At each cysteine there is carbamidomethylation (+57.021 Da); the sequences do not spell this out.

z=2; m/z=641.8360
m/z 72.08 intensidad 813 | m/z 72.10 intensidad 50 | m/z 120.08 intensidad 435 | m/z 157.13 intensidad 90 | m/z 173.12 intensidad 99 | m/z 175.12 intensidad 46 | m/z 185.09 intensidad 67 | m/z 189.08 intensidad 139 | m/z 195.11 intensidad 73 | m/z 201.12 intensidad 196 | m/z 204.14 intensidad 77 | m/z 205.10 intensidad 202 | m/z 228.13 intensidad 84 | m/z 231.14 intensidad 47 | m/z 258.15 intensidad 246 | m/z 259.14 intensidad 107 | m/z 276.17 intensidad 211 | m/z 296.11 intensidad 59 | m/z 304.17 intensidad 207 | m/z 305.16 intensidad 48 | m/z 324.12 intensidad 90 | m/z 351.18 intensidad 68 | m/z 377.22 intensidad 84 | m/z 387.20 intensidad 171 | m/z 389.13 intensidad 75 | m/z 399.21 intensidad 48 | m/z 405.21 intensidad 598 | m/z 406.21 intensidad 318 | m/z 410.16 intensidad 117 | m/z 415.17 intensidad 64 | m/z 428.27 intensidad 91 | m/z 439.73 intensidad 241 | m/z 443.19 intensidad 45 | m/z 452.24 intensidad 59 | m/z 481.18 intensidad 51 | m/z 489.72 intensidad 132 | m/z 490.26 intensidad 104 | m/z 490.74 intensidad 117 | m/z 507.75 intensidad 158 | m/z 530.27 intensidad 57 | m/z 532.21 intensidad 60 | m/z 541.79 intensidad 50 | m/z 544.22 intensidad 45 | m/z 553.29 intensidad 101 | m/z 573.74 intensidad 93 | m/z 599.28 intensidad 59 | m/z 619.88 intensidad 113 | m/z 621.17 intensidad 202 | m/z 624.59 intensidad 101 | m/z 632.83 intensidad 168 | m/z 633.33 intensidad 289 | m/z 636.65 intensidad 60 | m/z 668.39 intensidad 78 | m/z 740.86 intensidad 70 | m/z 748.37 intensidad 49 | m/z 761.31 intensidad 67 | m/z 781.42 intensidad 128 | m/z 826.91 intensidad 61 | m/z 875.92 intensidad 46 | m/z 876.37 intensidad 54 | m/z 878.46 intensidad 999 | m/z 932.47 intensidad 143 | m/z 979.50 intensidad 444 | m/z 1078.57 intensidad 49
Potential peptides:
#1 FGVTPDITTFGK | very strong
Precursor error: -2.4 ppm
Explained intensity: 54%
Bond coverage: 5 of 11
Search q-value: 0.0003
Protein match: Glutamate-1-semialdehyde 2,1-aminomutase (hemL, I3R0S2)
Protein's organism: Haloferax mediterranei
Precursor neutral mass: 1281.657 Da
Residues whose order the peaks leave open: F1-G2, P5-I7, F10-K12
Ion assignments:
ion	m/z
V immonium	72.08
F immonium	120.08
internal VT	201.12
b2	205.10
a3	276.17
b3	304.17
b4-H2O	387.20
b4	405.21
y8^2+	439.73
y9^2+	490.26
y5	553.29
b6-H2O	599.28
p-H2O^2+	632.83
y8	878.46
b9	932.47
y9	979.50
y10	1078.57

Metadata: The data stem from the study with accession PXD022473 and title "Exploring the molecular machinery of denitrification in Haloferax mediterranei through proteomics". organism=Haloferax mediterranei ATCC 33500. Sample details: strain: R-4 (ATCC 33500); material: membrane fraction (detergent micelles); genotype: wild type; treatment: anaerobic with 50 mM nitrate (denitrifying); time: 6 days anaerobic incubation; medium: 20% salt water with 0.5% yeast extract; extract: Triton X-100 solubilised membrane proteins; method: reversed-phase peptide LC, positive ESI QTOF, Auto MS/MS. Proteins were cut into peptides with trypsin. Fragmentation was carried out by CID.